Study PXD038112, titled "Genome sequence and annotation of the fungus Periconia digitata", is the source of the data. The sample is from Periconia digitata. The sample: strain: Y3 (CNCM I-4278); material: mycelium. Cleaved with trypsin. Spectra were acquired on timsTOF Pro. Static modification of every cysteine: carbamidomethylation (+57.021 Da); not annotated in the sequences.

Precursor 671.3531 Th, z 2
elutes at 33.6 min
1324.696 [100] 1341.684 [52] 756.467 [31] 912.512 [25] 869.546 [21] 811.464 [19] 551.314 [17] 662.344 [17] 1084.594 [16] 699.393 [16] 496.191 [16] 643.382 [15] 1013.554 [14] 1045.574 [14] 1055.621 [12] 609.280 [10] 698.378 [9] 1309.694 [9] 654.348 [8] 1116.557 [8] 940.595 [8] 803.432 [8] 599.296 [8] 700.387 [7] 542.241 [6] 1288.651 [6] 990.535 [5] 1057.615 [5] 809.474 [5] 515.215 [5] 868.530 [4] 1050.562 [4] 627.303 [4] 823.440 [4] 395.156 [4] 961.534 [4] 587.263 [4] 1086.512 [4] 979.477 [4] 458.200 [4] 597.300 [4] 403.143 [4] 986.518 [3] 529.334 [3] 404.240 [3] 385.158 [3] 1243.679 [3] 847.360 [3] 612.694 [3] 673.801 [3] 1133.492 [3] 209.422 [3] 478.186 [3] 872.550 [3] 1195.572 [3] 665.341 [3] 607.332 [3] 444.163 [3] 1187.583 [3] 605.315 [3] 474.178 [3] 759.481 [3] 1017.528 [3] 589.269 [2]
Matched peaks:
551.314: y5
698.378: y6
811.464: y7
912.512: y8
1013.554: y9
1084.594: y10
662.344: precursor-18^2
1341.684: precursor
Rank 1: QEATTLFFGISK
Est. probability: 0.99
Also possible: none in contention
Precursor mass error: -4.4 ppm
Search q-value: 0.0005
Taxon: Periconia digitata
Stretches of unproven order: Q1-E2, F8-K12